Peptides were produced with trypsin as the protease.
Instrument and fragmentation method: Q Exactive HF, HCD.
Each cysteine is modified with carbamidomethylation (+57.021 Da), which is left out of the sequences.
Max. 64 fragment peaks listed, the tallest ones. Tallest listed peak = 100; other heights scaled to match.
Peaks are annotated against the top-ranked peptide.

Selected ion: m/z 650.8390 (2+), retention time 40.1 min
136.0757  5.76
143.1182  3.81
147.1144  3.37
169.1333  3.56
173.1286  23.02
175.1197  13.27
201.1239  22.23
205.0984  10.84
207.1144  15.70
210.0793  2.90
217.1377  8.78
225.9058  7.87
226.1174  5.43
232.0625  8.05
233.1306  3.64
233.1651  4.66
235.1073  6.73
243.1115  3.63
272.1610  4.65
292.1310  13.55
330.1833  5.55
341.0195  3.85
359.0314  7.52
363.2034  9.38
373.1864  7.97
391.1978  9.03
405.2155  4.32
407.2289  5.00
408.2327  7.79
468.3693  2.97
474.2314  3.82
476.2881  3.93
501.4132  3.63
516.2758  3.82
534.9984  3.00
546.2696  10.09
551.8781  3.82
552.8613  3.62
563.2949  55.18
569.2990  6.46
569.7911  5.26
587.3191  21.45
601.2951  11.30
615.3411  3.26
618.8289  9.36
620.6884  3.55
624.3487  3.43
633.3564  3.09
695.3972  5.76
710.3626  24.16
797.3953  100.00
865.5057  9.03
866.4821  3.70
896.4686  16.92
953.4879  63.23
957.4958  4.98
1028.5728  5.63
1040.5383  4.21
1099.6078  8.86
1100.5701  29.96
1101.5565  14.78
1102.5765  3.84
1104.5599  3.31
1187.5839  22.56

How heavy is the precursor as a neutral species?
From (m/z − 1.00728) × 2 we get 1299.663 Da.

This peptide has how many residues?
Peptide length = 11 residues.

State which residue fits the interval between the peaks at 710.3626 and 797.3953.
Subtraction gives 87.0327, which matches the residue mass of serine (S) (87.0320).

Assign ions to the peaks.
175.1197 y1 +R; 563.2949 y4 +PQY; 710.3626 y5 +F; 797.3953 y6 +S; 896.4686 y7 +V; 953.4879 y8 +G; 1100.5701 y9 +F; 1187.5839 y10 +S; 201.1239 b2 +IS; 405.2155 b4 +FG; 546.2696 y4-NH3; 330.1833 b3-H2O; 173.1286 a2; 205.0984 int. FG; 207.1144 int. SF-CO; 226.1174 int. PQ; 235.1073 int. SF; 292.1310 int. QY; 373.1864 int. FPQ; 391.1978 int. SFGV; 136.0757 immonium Y

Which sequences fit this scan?
ISFGVSFPQYR [secure, 99%]

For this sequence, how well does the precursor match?
The calculated m/z is 650.8379, so the error is +1.7 ppm.

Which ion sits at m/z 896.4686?
Peak at m/z 896.4686, assigned y7: the last 7 residues (VSFPQYR), charge 1+.

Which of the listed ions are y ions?
y1, y4, y5, y6, y7, y8, y9 and y10.